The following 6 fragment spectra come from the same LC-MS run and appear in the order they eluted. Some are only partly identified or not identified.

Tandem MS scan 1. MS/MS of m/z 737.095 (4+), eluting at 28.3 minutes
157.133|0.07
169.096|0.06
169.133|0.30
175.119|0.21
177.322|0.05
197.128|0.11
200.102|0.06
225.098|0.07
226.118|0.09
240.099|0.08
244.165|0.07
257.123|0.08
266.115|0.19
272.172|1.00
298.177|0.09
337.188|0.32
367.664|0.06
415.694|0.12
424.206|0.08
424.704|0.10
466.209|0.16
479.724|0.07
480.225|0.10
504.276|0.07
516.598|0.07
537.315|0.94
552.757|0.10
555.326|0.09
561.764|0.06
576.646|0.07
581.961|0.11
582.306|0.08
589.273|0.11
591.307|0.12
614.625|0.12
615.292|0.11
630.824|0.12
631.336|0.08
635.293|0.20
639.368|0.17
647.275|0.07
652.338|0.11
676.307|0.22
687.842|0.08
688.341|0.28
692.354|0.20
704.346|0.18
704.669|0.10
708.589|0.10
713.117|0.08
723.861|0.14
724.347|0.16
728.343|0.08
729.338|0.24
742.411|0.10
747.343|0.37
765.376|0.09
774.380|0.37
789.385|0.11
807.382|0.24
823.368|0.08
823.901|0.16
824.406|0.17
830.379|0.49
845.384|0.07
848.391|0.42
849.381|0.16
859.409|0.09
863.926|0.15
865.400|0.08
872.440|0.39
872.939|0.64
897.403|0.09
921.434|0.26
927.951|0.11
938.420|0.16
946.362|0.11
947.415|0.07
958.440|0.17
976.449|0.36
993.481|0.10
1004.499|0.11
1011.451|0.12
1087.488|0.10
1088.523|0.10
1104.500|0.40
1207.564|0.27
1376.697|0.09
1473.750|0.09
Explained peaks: 175.119 is y1 +R, 272.172 is y2 +P, 635.293 is y5 +PVS(ph), 823.368 is y14++, 921.434 is y16++ +PV, 614.625 is y16+++, 266.115 is b3 +(pyro)-QGP, 589.273 is b6 +VSH, 676.307 is b7 +S, 747.343 is b8 +A, 848.391 is b9 +T, 424.704 is b9++, 976.449 is b10 +Q, 1104.500 is b11 +Q, 552.757 is b11++, 537.315 is y5-H3PO4, 652.338 is y6-H3PO4, 1004.499 is y9-H3PO4, 630.824 is y11-H3PO4++, 688.341 is y12-H3PO4++, 723.861 is y13-H3PO4++, 774.380 is y14-H3PO4++, 872.440 is y16-H3PO4++, 729.338 is b8-H2O, 830.379 is b9-H2O, 415.694 is b9-H2O++, 958.440 is b10-H2O, 479.724 is b10-H2O++, 1087.488 is b11-NH3, 728.343 is b15-NH3++, 169.133 is PV-CO internal, 197.128 is PV internal, 225.098 is SH internal, 226.118 is QP internal, 257.123 is QQ internal, 298.177 is PVT internal, 872.939 is y16-H3PO4++ 13C
Suggested sequence: (pyro)-QGPVSHSATQQPVTADKQQSHDPVS(ph)PR - 99%
Modified residues: cyclisation to pyroglutamate on the N-terminus and phosphorylation on S25; Chemical formula: C120H190N39O46P; Order not shown by the fragments: Q1-P3, V4-H6, P12-V13, T14-D22, P23-S25

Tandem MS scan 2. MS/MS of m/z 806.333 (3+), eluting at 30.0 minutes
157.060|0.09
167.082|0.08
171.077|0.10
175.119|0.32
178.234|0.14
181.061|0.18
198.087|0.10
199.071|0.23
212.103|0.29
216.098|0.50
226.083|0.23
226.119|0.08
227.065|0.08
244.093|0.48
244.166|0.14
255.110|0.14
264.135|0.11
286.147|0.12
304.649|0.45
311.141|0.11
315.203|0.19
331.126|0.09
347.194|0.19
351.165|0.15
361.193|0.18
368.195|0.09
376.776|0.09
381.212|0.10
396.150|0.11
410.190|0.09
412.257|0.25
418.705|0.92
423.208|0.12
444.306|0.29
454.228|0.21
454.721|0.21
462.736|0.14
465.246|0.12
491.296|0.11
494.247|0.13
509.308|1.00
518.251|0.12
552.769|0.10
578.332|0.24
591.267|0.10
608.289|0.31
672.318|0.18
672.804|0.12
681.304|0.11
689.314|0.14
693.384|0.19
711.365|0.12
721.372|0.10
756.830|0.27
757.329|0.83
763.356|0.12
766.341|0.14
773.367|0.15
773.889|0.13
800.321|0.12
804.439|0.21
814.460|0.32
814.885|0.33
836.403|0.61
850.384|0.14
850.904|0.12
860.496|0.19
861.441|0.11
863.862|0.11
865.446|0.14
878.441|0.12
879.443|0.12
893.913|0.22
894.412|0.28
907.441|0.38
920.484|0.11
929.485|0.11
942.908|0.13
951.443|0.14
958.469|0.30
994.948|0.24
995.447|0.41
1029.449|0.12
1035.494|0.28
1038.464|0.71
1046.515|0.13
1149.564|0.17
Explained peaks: 175.119 is y1 +R, 444.306 is y3 +IR, 814.460 is y7, 929.485 is y8 +D, 465.246 is y8++, 942.908 is y17++, 244.093 is b2 +NE, 331.126 is b3 +S, 672.318 is y12-H3PO4++, 814.885 is y15-H3PO4++, 893.913 is y17-H3PO4++, 994.948 is y19-H3PO4++, 1038.464 is y20-H3PO4++, 226.083 is b2-H2O, 227.065 is b2-NH3, 216.098 is a2, 894.412 is y17-H3PO4++ 13C, 995.447 is y19-H3PO4++ 13C
Suggested sequence: NESSDSALGDSES(ph)EDTGPDIRR - 50%; or NESSDSALGDS(ph)ESEDTGPDIRR - 45%
These differ only in where the modification sits.

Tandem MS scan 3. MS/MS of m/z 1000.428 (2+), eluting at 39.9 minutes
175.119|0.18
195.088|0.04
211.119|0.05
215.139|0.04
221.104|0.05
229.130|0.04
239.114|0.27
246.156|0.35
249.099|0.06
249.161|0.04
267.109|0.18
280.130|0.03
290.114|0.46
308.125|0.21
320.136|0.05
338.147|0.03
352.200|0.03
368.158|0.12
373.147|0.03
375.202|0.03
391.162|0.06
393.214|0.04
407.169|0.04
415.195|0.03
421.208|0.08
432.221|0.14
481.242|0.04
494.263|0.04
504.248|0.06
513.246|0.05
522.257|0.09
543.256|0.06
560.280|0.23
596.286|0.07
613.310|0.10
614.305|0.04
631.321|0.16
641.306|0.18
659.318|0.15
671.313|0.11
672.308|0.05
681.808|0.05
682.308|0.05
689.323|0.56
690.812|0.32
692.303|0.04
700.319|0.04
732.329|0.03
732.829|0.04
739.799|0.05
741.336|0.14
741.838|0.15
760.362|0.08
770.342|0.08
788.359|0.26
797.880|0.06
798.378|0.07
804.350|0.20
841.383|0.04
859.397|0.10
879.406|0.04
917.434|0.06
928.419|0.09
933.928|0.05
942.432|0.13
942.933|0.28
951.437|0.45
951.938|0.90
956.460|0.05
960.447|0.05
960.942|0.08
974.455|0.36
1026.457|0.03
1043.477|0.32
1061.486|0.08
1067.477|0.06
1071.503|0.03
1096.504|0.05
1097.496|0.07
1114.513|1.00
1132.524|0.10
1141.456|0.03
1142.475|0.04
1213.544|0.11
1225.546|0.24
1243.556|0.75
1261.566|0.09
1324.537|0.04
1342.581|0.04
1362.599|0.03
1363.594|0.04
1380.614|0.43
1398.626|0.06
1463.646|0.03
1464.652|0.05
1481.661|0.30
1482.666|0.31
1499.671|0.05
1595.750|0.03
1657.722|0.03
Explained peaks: 175.119 is y1 +R, 246.156 is y2 +A, 375.202 is y3 +E, 432.221 is y4 +G, 560.280 is y5 +Q, 689.323 is y6 +E, 804.350 is y7 +D, 917.434 is y8 +L, 974.455 is y9 +G, 1141.456 is y10 +S(ph), 739.799 is y13++ +HEA, 308.125 is b3 +GSY, 421.208 is b4 +L, 522.257 is b5 +T, 659.318 is b6 +H, 788.359 is b7 +E, 859.397 is b8 +A, 229.130 is y2-NH3, 415.195 is y4-NH3, 543.256 is y5-NH3, 671.313 is y6-H2O, 1043.477 is y10-H3PO4, 1114.513 is y11-H3PO4, 1243.556 is y12-H3PO4, 1380.614 is y13-H3PO4, 690.812 is y13-H3PO4++, 1481.661 is y14-H3PO4, 741.336 is y14-H3PO4++, 797.880 is y15-H3PO4++, 879.406 is y16-H3PO4++, 290.114 is b3-H2O, 504.248 is b5-H2O, 641.306 is b6-H2O, 770.342 is b7-H2O, 841.383 is b8-H2O, 928.419 is b9-H3PO4, 1213.544 is b12-H3PO4, 280.130 is a3, 393.214 is a4, 494.263 is a5, 631.321 is a6, 760.362 is a7, 951.437 is precursor-H3PO4++, 211.119 is TH-CO internal, 215.139 is LT internal, 221.104 is TH-H2O internal, 239.114 is TH internal, 249.099 is HE-H2O internal, 267.109 is HE internal, 320.136 is HEA-H2O internal, 338.147 is HEA internal, 352.200 is LTH internal, 368.158 is THE internal, 481.242 is LTHE internal, 741.838 is y14-H3PO4++ 13C, 798.378 is y15-H3PO4++ 13C, 951.938 is precursor-H3PO4++ 13C, 1482.666 is y14-H3PO4 13C
Suggested sequence: GSYLTHEAS(ph)GLDEQGEAR - 99%
Modified residues: phosphorylation on S9; Chemical formula: C79H123N24O35P; Order not shown by the fragments: G1-Y3

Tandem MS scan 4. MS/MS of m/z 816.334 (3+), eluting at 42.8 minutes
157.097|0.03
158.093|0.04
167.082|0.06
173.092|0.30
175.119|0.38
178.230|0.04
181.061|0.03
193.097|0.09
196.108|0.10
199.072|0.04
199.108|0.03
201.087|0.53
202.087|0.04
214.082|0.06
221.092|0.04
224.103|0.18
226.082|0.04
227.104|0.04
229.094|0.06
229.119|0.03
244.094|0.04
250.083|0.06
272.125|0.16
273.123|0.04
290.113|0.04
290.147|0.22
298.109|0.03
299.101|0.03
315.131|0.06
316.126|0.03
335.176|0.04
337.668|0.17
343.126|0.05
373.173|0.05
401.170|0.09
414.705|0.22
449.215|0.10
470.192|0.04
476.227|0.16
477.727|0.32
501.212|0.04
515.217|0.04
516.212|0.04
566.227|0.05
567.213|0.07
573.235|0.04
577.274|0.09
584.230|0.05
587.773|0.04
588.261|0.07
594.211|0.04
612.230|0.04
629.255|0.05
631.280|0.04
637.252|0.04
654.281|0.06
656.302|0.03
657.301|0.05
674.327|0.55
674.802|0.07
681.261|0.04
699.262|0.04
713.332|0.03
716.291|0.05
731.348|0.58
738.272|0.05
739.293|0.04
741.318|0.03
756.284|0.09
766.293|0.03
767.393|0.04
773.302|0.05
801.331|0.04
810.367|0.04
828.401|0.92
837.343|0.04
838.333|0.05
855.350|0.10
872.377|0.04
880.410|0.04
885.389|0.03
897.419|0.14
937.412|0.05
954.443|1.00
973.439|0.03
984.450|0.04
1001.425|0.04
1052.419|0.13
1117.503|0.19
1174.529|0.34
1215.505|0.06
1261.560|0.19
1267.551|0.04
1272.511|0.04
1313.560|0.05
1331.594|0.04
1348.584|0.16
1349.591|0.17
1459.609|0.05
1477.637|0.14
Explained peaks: 175.119 is y1 +R, 290.147 is y2 +D, 476.227 is y3 +W, 577.274 is y4 +T, 674.327 is y5 +P, 337.668 is y5++, 731.348 is y6 +G, 828.401 is y7 +P, 414.705 is y7++, 1052.419 is y9 +GS(ph), 1272.511 is y11 +GY, 201.087 is b2 +AE, 272.125 is b3 +A, 401.170 is b4 +E, 515.217 is b5 +N, 629.255 is b6 +N, 716.291 is b7 +S, 773.302 is b8 +G, 872.377 is b9 +V, 1001.425 is b10 +E, 158.093 is y1-NH3, 273.123 is y2-NH3, 657.301 is y5-NH3, 713.332 is y6-H2O, 897.419 is y8-H3PO4, 449.215 is y8-H3PO4++, 954.443 is y9-H3PO4, 477.727 is y9-H3PO4++, 1117.503 is y10-H3PO4, 1174.529 is y11-H3PO4, 587.773 is y11-H3PO4++, 1261.560 is y12-H3PO4, 631.280 is y12-H3PO4++, 1348.584 is y13-H3PO4, 674.802 is y13-H3PO4++, 1477.637 is y14-H3PO4, 612.230 is b6-NH3, 699.262 is b7-NH3, 756.284 is b8-NH3, 855.350 is b9-NH3, 173.092 is a2, 373.173 is a4, 157.097 is GV internal, 193.097 is GY-CO internal, 199.108 is PT internal, 221.092 is GY internal, 226.082 is EN-H2O internal, 229.094 is NN internal, 229.119 is VE internal, 244.094 is EN internal, 315.131 is AEN internal, 316.126 is NNS internal, 1349.591 is y13-H3PO4 13C
Suggested sequence: AEAENNSGVESSGYGS(ph)PGPTWDR - 99%
Modified residues: phosphorylation on S16; Chemical formula: C98H144N29O43P; Order not shown by the fragments: A1-E2, G13-Y14, G15-S16

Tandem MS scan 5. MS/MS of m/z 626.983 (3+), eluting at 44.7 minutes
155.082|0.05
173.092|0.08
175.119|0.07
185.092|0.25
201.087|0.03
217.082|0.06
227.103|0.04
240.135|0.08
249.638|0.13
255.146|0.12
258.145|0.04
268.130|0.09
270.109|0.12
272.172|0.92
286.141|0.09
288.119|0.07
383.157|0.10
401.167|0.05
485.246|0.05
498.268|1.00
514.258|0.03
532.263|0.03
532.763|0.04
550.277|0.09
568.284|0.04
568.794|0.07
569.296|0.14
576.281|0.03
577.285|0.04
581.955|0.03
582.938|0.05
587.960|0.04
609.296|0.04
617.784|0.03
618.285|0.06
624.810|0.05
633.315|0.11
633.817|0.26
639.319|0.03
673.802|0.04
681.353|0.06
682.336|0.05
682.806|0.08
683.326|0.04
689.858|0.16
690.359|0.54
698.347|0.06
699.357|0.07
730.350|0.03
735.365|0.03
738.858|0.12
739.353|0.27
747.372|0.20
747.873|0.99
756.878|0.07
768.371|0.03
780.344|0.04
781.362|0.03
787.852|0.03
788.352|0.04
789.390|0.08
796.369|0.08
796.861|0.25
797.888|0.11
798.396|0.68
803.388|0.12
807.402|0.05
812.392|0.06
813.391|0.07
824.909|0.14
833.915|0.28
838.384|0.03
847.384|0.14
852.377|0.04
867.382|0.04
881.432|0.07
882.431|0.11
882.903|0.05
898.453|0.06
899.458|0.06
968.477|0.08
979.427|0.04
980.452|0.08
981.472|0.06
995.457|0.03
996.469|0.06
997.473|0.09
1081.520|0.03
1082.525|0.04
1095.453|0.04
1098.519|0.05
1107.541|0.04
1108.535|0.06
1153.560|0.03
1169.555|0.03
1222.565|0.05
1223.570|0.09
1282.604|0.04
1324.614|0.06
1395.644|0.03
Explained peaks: 175.119 is y1 +R, 272.172 is y2 +P, 498.268 is y4 +PE, 249.638 is y4++, 881.432 is b7, 255.146 is y2-NH3, 981.472 is y9-NH3, 682.336 is b12-H2O++, 240.135 is SVA-H2O internal, 258.145 is SVA internal
Suggested sequence: ENVKLHC(cam)SVAGWPEPR - 90%
Modified residues: carbamidomethylation on C7; Chemical formula: C82H127N25O24S; Order not shown by the fragments: E1-C7, S8-W12, P13-E14

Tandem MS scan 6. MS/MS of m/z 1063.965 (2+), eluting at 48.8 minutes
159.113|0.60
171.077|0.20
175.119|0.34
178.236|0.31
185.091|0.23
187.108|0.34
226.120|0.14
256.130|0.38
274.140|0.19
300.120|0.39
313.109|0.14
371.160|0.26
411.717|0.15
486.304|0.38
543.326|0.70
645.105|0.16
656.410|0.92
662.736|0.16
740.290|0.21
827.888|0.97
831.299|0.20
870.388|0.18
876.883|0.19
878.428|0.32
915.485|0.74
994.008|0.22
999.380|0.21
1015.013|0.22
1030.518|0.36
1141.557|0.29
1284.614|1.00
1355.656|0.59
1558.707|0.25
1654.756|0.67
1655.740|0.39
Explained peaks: 175.119 is y1 +R, 486.304 is y4 +PLT, 543.326 is y5 +G, 656.410 is y6 +L, 915.485 is y9 +SGD, 1030.518 is y10 +D, 876.883 is y17++, 187.108 is b2 +SV, 274.140 is b3 +S, 1141.557 is y11-NH3, 1284.614 is y13-H3PO4, 1355.656 is y14-H3PO4, 1654.756 is y17-H3PO4, 827.888 is y17-H3PO4++, 256.130 is b3-H2O, 159.113 is a2, 185.091 is PS internal, 300.120 is PSD internal
Suggested sequence: SVSTPSDAGS(ph)QDSGDLGPLTR - 99%
Modified residues: phosphorylation on S10; Chemical formula: C82H136N25O39P; Order not shown by the fragments: S1-V2, P5-Q11, S13-D15, P18-T20

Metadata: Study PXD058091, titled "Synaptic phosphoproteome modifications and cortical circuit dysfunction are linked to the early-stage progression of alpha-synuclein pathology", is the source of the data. In terms of species, the sample is from Mus musculus. The sample: strain: C57; material: sensorimotor cortex homogenate; treatment: monomeric alpha-synuclein (control); time: 3 months post-injection; extract: phosphopeptide enrichment (PolyMAC). The sample was digested using trypsin. The mass spectrometer used was Orbitrap Fusion Lumos, with HCD as the fragmentation method.